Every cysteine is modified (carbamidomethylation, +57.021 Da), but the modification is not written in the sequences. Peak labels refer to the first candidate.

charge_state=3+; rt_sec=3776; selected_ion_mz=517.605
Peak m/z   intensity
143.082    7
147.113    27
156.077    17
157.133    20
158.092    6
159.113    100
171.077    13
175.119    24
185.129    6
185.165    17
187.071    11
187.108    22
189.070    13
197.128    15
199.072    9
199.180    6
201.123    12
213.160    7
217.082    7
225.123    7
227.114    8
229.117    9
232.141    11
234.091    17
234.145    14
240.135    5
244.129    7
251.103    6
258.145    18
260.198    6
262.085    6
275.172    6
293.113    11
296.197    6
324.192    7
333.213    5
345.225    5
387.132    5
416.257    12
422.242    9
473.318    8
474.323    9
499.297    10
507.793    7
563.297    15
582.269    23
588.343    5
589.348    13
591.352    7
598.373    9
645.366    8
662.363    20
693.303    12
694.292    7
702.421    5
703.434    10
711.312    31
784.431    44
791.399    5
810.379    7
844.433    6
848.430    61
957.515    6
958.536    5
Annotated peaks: 147.113 y1 | 234.091 a2 | 234.145 y2 | 262.085 b2 | 333.213 y3 | 645.366 y12(2+)
Best hit: CTPPHVENAVIVSK - very likely, 90%
Explained intensity: 9% | Bond coverage: 4 of 13 | Observed mass: 1549.793 Da | Residues the ladder does not order: C1-T2, P3-I11

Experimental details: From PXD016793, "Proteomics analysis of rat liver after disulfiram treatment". The sample comes from Rattus norvegicus. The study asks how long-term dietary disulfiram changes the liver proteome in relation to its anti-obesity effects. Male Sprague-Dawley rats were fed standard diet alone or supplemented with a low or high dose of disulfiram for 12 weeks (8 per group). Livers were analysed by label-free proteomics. Conditions of this sample: strain: Sprague-Dawley; material: liver; treatment: disulfiram; dose: 100 mg/kg body weight; medium: standard diet; time: 12 weeks. Digested with trypsin. Recorded with HCD fragmentation (instrument: Q Exactive).